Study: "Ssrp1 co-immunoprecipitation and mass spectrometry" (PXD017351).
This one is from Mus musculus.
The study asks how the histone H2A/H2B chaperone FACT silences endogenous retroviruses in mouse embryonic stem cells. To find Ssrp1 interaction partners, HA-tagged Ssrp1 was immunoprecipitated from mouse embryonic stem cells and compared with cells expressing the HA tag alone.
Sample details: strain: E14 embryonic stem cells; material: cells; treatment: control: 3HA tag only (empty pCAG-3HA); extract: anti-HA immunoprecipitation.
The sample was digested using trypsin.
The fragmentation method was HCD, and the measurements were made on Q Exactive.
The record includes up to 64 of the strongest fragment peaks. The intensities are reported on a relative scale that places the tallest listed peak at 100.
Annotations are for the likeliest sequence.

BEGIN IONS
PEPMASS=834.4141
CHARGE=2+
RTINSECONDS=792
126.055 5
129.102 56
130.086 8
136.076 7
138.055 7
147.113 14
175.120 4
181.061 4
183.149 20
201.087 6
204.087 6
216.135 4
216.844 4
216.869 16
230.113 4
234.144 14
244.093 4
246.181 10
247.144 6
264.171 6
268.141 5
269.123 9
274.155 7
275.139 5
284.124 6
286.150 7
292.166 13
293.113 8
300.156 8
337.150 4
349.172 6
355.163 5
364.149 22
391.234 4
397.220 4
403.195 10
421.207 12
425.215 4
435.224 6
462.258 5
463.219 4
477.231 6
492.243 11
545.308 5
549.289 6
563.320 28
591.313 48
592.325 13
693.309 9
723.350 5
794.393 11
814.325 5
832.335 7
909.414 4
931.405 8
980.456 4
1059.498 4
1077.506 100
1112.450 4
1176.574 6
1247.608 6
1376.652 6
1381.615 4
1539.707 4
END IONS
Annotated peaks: y11+ (1077.506), y1-H2O+ (129.102), b5+ (591.313), a5+ (563.320), internal-YEA (364.149), y1+ (147.113), b2+ (292.166), b3+ (421.207), b4+ (492.243), y8+ (794.393), y2+ (246.181), b3-H2O+ (403.195), internal-EAV (300.156), y1-NH3+ (130.086), internal-YE (293.113), Y immonium (136.076), b2-H2O+ (274.155), y12+ (1176.574), internal-EA (201.087), y5+ (549.289), a2+ (264.171), y13+ (1247.608), y14+ (1376.652), internal-PAD (284.124), y7+ (723.350), y4+ (462.258), b2-NH3+ (275.139), internal-PADA (355.163), internal-YEAV (463.219), y11-H2O+ (1059.498), y9+ (909.414), y15+ (1539.707), y10+ (980.456)
Assignment: KYEAVPADASSSSEVK
Confidence: 99%
Mods: none | Elemental formula: C71H114N18O28 | Calculated mass: 1666.8050 Da | Explained intensity: 69% | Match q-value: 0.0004 | Species: Mus musculus | Observed mass: 1666.814 Da | Stretches of unproven order: S13-E14